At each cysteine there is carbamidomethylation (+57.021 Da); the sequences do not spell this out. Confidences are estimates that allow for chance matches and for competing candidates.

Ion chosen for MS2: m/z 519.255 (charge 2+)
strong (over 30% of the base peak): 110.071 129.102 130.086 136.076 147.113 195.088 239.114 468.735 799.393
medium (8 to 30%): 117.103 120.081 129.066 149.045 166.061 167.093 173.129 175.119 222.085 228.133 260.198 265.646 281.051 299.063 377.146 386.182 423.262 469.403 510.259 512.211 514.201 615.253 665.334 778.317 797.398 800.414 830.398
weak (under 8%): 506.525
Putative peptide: THFNDYLK
Assignment confidence: firm
Alternatives: none
Mods: none
Chemical formula: C48H68N12O14
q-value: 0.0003
Measured neutral mass: 1036.495 Da
Order not shown by the fragments: N4-D5
Peak identities:
m/z 110.071: imm(H)
m/z 120.081: imm(F)
m/z 129.102: y1-H2O+
m/z 130.086: y1-NH3+
m/z 136.076: imm(Y)
m/z 147.113: y1+
m/z 239.114: b2+
m/z 260.198: y2+
m/z 377.146: int FND
m/z 386.182: b3+
m/z 423.262: y3+
m/z 468.735: y7++
m/z 615.253: b5+
m/z 778.317: b6+
m/z 799.393: y6+

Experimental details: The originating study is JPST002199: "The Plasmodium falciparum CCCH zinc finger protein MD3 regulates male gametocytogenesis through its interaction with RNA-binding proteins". Sample details: organism: Plasmodium falciparum. Peptides were produced with trypsin as the protease. Peptides were fragmented with HCD.